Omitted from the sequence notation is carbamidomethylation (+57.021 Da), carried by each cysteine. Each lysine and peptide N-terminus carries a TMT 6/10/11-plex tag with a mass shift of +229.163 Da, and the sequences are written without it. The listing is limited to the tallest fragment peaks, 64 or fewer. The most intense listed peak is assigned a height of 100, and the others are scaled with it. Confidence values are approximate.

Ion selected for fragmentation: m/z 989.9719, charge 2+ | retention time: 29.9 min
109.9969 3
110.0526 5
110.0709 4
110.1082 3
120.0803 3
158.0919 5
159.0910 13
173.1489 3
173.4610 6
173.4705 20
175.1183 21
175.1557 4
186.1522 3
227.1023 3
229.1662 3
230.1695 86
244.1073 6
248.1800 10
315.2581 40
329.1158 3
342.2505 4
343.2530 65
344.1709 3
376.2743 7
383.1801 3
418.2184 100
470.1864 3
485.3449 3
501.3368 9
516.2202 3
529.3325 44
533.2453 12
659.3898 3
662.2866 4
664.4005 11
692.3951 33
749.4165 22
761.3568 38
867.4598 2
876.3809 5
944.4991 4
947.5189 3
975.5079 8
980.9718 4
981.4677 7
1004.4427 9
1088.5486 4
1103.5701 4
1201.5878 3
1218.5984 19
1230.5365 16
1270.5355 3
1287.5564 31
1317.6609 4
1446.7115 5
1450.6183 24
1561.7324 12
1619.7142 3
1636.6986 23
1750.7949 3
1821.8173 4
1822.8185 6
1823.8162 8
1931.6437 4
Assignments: 158.0919 is y1-17 | 159.0910 is immonium W | 175.1183 is y1 | 227.1023 is PE internal | 230.1695 is cleaved tag | 244.1073 is GW internal | 315.2581 is a1 | 343.2530 is b1 | 344.1709 is y2-17 | 418.2184 is y3 | 470.1864 is PEQD internal | 501.3368 is a2 | 516.2202 is y4-17 | 529.3325 is b2 | 533.2453 is y4 | 662.2866 is y5 | 664.4005 is a3 | 692.3951 is b3 | 749.4165 is b4 | 761.3568 is y6 | 876.3809 is y7 | 947.5189 is a6 | 975.5079 is b6 | 980.9718 is parent-18^2 | 981.4677 is parent-17^2 | 1004.4427 is y8 | 1103.5701 is b7 | 1218.5984 is b8 | 1230.5365 is y10 | 1270.5355 is y11-17 | 1287.5564 is y11 | 1317.6609 is b9 | 1446.7115 is b10 | 1450.6183 is y12 | 1561.7324 is b11 | 1636.6986 is y13
Ranking:
#1 IWYGPEQDVEDGWR (confident, 99%)
Mods: only the fixed ones | Formula: C88[13C]4H128N21[15N]O27 | Bonds covered: 11 of 13 | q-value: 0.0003 | Protein match: Uncharacterized protein (CTHT_0064040, G0SEK2) | Taxon: Chaetomium thermophilum | Precursor neutral mass: 1977.929 Da

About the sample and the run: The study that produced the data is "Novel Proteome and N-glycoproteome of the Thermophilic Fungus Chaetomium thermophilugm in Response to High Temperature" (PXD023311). Species sampled: Thermochaetoides thermophila. Sample details: strain: CGMCC 3.17990; material: mycelium; medium: CCM medium; time: 3 days growth; temperature: 30, 50 and 55 °C mixed in one TMT set; fraction: 6. Digestion: trypsin. For these measurements the instrument was Q Exactive Plus and fragmentation was done by HCD.